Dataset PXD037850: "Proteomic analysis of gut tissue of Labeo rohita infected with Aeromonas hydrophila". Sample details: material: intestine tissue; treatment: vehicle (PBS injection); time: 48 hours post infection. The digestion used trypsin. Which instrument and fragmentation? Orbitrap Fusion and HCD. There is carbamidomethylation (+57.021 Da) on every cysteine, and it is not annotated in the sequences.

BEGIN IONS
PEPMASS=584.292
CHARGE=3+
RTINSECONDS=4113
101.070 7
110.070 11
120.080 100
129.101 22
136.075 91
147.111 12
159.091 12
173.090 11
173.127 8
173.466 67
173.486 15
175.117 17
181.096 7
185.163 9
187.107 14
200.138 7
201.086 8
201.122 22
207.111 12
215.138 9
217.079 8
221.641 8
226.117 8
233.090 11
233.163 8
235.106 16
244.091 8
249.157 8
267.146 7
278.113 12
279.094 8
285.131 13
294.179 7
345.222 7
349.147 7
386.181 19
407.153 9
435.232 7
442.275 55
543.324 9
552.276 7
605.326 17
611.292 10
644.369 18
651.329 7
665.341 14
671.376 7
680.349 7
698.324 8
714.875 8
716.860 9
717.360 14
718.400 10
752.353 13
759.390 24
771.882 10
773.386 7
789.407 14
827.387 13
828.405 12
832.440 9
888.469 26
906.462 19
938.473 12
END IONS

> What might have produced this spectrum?
1. FHTPQSFFDTTPIGR - secure, 99%

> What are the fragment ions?
ion	m/z
imm. Q	101.070
imm. H	110.070
imm. F	120.080
y1	175.117
y4^2+	221.641
b2	285.131
y3	345.222
b3	386.181
y4	442.275
y5	543.324
b5	611.292
y6	644.369
b6	698.324
y7	759.390
b7-H2O	827.387
y8	906.462

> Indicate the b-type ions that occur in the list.
b2, b3, b5 and b6.

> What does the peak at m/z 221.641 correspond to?
The peak at m/z 221.641 is assigned to y4^2+, which represents the last 4 residues (PIGR), charge 2+.

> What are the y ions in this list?
y1, y3, y4, y5, y6, y7 and y8.